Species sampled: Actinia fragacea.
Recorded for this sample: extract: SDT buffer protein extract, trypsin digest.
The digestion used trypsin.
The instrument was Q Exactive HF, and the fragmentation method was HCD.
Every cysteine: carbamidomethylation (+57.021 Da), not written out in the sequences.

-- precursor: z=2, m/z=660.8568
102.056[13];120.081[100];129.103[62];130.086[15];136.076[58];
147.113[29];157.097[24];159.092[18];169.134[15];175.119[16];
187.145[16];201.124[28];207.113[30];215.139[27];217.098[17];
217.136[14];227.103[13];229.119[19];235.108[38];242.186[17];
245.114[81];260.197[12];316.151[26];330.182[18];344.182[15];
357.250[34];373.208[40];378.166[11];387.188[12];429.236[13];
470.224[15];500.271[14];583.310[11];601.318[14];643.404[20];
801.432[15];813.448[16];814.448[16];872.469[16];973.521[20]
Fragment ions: Imm-E = 102.056, Imm-F = 120.081, a2 = 207.113, b2-H2O = 217.098, y2-H2O = 227.103, b2 = 235.108, y2 = 245.114, internal SDL = 316.151, b3-H2O = 330.182, y3 = 373.208, internal ASDL = 387.188, internal SDLL = 429.236, y7 = 801.432, y8 = 872.469, y9 = 973.521
Suggested sequence: FSLTASDLLKPE (98%)
Elemental formula: C60H97N13O20 | Calculated mass: 1319.6973 Da | Backbone bonds with an ion: 6 of 11 | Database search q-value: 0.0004 | Neutral mass: 1319.699 Da